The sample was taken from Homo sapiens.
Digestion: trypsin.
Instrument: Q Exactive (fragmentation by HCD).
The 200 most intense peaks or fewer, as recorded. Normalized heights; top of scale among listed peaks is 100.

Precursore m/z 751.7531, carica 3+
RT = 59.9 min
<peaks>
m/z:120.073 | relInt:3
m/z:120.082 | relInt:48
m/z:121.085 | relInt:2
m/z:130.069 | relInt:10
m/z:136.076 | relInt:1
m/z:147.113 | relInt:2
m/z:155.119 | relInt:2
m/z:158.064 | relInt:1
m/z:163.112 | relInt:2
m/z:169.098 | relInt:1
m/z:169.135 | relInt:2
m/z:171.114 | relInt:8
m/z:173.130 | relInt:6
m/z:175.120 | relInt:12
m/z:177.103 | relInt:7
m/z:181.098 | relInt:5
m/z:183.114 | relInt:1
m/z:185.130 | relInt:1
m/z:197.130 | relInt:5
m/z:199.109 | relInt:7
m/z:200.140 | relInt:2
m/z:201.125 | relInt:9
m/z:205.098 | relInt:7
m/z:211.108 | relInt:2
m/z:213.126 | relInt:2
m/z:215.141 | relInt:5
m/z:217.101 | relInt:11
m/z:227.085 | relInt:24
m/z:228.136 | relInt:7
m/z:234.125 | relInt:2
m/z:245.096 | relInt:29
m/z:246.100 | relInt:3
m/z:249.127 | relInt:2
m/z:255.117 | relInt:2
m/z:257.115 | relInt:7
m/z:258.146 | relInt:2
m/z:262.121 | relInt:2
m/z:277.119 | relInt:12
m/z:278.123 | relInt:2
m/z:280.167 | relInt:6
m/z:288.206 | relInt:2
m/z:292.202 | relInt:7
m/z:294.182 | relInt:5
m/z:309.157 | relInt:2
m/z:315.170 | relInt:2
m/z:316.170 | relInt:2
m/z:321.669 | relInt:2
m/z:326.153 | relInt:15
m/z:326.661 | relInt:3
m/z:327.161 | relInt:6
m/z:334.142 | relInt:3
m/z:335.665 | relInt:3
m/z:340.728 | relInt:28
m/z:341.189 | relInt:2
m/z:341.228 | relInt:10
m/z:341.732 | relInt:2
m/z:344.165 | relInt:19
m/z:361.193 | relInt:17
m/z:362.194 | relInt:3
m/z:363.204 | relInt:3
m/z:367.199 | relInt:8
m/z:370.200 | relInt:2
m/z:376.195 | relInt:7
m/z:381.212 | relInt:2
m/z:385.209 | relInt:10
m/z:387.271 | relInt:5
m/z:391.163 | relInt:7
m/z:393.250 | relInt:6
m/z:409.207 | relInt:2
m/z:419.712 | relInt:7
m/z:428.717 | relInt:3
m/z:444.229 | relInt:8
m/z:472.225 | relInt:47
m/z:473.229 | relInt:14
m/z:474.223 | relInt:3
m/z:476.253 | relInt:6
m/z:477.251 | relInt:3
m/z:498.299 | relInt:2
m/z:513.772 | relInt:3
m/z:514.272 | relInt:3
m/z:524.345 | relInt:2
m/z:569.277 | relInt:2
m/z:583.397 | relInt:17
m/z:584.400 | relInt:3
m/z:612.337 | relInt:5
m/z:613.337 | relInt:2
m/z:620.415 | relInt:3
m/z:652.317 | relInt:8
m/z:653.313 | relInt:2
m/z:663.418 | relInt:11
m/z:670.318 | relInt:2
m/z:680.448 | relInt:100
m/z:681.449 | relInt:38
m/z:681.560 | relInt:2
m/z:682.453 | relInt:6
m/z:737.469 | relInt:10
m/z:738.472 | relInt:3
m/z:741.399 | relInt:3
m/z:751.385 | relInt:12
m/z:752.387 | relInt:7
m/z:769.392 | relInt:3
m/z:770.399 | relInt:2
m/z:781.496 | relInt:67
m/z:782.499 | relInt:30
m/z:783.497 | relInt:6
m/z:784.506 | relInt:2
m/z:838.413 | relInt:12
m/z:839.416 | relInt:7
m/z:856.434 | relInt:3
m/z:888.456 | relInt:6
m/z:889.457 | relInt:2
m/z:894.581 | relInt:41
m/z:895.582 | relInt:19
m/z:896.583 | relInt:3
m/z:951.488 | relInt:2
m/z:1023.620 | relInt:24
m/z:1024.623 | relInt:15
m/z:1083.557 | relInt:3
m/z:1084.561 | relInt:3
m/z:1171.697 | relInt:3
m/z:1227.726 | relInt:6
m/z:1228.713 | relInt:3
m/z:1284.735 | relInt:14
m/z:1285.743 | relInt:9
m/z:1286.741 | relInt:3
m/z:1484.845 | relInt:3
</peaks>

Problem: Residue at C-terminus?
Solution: R (arginine).

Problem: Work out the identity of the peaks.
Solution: 120.082 [imm. F], 121.085 [imm. F M+1], 130.069 [a1], 158.064 [b1], 169.135 [int(PV-CO)], 171.114 [int(LG)], 173.130 [int(TV-CO)], 175.120 [y1], 177.103 [int(GF-CO)], 181.098 [int(PT-H2O)], 183.114 [int(TV-H2O)], 197.130 [int(PV)], 199.109 [int(PT)], 200.140 [int(VQ-CO)], 201.125 [int(TV)], 205.098 [int(GF)], 215.141 [int(IT)], 217.101 [a2], 227.085 [b2-H2O], 228.136 [int(VQ)], 245.096 [b2], 246.100 [b2 M+1], 249.127 [int(FE-CO)], 258.146 [int(SLG)], 262.121 [int(GGF)], 277.119 [int(FE)], 278.123 [int(FE) M+1], 288.206 [y2], 292.202 [y5++], 294.182 [int(PPV)], 315.170 [int(SVQ)], 316.170 [a3], 326.153 [b3-H2O], 334.142 [int(GFE)], 340.728 [y6++], 341.228 [y6++ M+1], 341.732 [y6++ M+2], 344.165 [b3], 385.209 [int(PTVS)], 387.271 [y3], 391.163 [int(GGFE)], 393.250 [int(PPVV)], 444.229 [a4], 472.225 [b4], 473.229 [b4 M+1], 569.277 [b5], 583.397 [y5], 584.400 [y5 M+1], 652.317 [b6-H2O], 663.418 [y6-NH3], 670.318 [b6], 680.448 [y6], 681.449 [y6 M+1], 682.453 [y6 M+2], 741.399 [a7], 769.392 [b7], 770.399 [b7 M+1], 781.496 [y7], 782.499 [y7 M+1], 783.497 [y7 M+2], 784.506 [y7 M+3], 838.413 [b8-H2O], 839.416 [b8-H2O M+1], 856.434 [b8], 894.581 [y8], 895.582 [y8 M+1], 896.583 [y8 M+2], 951.488 [b9-H2O], 1023.620 [y9], 1024.623 [y9 M+1], 1083.557 [b11], 1084.561 [b11 M+1], 1227.726 [y11], 1284.735 [y12], 1285.743 [y12 M+1], 1286.741 [y12 M+2], 1484.845 [y14]

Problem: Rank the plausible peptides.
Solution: [Delta:H(2)C(2)]-MSVQPTVSLGGFEITPPVVLR (0.90)

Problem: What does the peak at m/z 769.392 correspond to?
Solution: The peak at m/z 769.392 comes from b7, that is, the first 7 residues (MSVQPTV), charge 1+.